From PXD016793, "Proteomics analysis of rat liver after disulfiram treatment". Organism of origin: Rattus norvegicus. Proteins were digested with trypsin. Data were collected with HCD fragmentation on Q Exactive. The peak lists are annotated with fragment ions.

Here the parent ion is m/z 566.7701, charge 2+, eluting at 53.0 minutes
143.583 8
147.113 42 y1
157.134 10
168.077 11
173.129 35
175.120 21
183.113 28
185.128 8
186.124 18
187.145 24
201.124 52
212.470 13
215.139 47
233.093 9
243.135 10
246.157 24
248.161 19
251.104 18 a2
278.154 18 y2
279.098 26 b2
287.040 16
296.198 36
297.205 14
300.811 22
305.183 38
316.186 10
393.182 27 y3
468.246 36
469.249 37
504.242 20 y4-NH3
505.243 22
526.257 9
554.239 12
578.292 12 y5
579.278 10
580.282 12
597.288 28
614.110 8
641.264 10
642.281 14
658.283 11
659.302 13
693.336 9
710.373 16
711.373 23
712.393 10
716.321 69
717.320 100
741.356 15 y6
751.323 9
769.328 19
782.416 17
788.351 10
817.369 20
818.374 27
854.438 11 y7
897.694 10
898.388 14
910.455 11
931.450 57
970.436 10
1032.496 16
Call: YDLYGKDMK (prob. 0.90)
Chemical formula: C51H77N11O16S; Precursor error: -1.2 ppm; Bond coverage: 6 of 8; Precursor neutral mass: 1131.526 Da